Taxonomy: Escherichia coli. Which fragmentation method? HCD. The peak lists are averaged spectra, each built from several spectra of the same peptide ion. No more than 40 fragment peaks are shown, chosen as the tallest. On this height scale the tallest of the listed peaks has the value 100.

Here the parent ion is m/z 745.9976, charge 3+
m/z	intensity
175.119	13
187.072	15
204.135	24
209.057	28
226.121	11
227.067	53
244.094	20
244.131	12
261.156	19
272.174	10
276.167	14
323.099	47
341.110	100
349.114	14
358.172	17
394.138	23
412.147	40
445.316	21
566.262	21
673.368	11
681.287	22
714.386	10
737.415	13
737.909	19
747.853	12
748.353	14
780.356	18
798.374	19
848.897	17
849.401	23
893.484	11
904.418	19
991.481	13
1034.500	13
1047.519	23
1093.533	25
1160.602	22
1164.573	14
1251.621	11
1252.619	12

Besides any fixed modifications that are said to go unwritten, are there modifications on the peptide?
Yes, this peptide has cyclisation to pyroglutamate on E1 and deamidation on N2.

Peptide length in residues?
It has 21 residues.

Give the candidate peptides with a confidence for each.
E[Glu->pyro-Glu]N[Deamidated]NAQTTNESAGQKVDSSMNK
Match probability: 90%
Other candidates: E[Glu->pyro-Glu]NN[Deamidated]AQTTNESAGQKVDSSMNK [10%]
The site of the modification is ambiguous.

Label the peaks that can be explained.
| m/z | ion |
|---|---|
| 209.057 | b2-H2O |
| 227.067 | b2 |
| 244.094 | int NE |
| 244.131 | y2-NH3 |
| 261.156 | y2 |
| 323.099 | b3-H2O |
| 341.110 | b3 |
| 394.138 | b4-H2O |
| 412.147 | b4 |
| 566.262 | y5 |
| 681.287 | y6 |
| 747.853 | y14(2+) |
| 748.353 | y14(2+) isotope |
| 780.356 | y7 |
| 798.374 | y15(2+) |
| 848.897 | y16(2+) |
| 849.401 | y16(2+) isotope |
| 904.418 | y17-NH3(2+) |
| 1093.533 | y10 |
| 1164.573 | y11 |

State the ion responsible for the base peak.
The signal at m/z 341.110 corresponds to b3, namely the first 3 residues (ENN), charge 1+.

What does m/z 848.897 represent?
m/z: 848.897 | Ion: y16(2+) | Description: the last 16 residues (TTNESAGQKVDSSMNK), charge 2+

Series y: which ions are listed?
y2, y5, y6, y7, y10, y11, y14, y15 and y16.

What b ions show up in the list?
b2, b3 and b4.